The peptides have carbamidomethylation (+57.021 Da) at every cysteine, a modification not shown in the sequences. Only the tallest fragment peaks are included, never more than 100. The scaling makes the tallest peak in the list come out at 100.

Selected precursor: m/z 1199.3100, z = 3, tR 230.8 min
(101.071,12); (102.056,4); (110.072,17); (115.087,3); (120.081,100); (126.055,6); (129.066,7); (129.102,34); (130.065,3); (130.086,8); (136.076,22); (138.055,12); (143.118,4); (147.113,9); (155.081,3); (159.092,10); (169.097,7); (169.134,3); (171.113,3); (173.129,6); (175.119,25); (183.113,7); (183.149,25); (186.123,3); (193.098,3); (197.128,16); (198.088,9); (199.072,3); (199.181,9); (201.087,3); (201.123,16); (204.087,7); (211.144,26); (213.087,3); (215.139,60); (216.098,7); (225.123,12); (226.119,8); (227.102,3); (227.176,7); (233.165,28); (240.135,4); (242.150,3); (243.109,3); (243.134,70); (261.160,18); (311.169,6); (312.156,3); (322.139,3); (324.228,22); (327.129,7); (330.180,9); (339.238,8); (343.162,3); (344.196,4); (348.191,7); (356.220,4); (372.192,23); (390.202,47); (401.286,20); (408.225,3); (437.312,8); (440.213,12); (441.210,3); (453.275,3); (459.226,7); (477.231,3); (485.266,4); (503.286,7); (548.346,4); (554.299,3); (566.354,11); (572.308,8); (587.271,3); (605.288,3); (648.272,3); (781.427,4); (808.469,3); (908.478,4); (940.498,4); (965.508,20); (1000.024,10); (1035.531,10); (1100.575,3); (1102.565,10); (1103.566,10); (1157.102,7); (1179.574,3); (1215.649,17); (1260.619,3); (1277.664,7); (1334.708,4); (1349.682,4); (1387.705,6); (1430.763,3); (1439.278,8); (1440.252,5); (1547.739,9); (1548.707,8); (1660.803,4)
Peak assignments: 175.119 y1+ | 401.286 y3+ | 908.478 y7+ | 965.508 y8+ | 1102.565 y9+ | 1215.649 y10+ | 1387.705 y12+ | 1547.739 y13+ | 1660.803 y14+ | 1000.024 y17++ | 1035.531 y18++ | 1277.664 y22++ | 1439.278 y25++ | 243.134 b2+ | 390.202 b3+ | 503.286 b4+ | 1430.763 y25-NH3++ | 225.123 b2-H2O+ | 372.192 b3-H2O+ | 572.308 b5-H2O+ | 102.056 a1+ | 215.139 a2+ | 169.097 int(AP) | 173.129 int(LS-CO) | 183.113 int(LS-H2O) | 183.149 int(PI-CO) | 198.088 int(SQ-H2O) | 199.181 int(IL-CO) | 201.087 int(EA) | 201.123 int(LS) | 211.144 int(PI) | 216.098 int(SQ) | 226.119 int(QP) | 227.176 int(IL) | 233.165 int(IF-CO) | 261.160 int(IF) | 324.228 int(PIL) | 330.180 int(FLS-H2O) | 339.238 int(PLK) | 348.191 int(FLS) | 356.220 int(LLE) | 437.312 int(PILL) | 566.354 int(PILLE) | 101.071 immonium Q | 110.072 immonium H | 120.081 immonium F | 136.076 immonium Y | 1103.566 y9+ isotope
Assignment: EIFLSQPILLELEAPLKICGDIHGQYTDLLR via the M+1 peak, low or EIFLSQ(deam)PILLELEAPLKICGDIHGQYTDLLR, very low
Either deamidation, or the instrument picked a heavier isotope.
Protein match: Serine/threonine-protein phosphatase PP1-beta catalytic subunit (PPP1CB, P62140); Location: 43-73; Observed mass: 3594.908 Da (M+1 peak)

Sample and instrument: The sample was obtained from Homo sapiens. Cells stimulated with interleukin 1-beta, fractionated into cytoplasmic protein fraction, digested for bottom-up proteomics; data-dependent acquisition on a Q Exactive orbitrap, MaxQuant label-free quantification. Conditions of this sample: material: primary fibroblasts; treatment: interleukin 1-beta; extract: cytoplasmic fraction; method: Q Exactive, data-dependent, label-free. For digestion, trypsin was used. The method of fragmentation was HCD.